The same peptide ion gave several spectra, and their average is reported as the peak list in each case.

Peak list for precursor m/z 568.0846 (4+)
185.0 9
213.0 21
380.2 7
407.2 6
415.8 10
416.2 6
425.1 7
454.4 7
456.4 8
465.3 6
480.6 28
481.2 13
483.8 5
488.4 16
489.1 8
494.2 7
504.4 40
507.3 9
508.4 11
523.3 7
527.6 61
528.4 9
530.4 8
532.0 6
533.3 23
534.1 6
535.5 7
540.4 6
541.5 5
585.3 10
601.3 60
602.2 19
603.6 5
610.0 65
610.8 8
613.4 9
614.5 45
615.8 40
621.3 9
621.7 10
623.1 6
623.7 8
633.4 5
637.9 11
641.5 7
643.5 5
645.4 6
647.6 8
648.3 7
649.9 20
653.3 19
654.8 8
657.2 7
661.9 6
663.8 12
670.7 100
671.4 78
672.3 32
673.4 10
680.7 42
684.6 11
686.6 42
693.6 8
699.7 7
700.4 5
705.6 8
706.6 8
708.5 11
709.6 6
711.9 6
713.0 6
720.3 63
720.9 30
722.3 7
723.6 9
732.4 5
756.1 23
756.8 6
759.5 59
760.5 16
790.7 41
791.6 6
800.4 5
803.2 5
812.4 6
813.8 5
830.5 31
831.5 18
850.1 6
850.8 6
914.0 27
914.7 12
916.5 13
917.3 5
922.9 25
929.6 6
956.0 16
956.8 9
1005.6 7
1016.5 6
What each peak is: a2 at 185.0 | b2 at 213.0 | y8^2 at 415.8 | b4 at 425.1 | y4 at 488.4 | y5 at 601.3 | y5 iso1 at 602.2 | b12^2 at 614.5 | y18^3 at 615.8 | y13^2 at 663.8 | b13^2 at 670.7 | y20^3 at 686.6 | b14^2 at 720.9 | b15^2 at 756.1 | y7 at 759.5 | y7 iso1 at 760.5 | y8-H2O at 812.4 | y8 at 830.5 | a9 at 916.5 | y18^2 at 922.9 | y9 at 929.6 | b19^2 at 956.0 | b20^2 at 1005.6
Proposed peptide: IVVLPGDHIGPEIVASALEVLK, probability 99%
Formula: C105H177N25O30
Theoretical neutral mass: 2268.3093 Da
Cleavages seen: 11 of 21
Species: Schizosaccharomyces pombe

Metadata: The sample was prepared from Schizosaccharomyces pombe. Fragmentation method: CID. Fragment masses are of low resolution, good to about 0.5 m/z.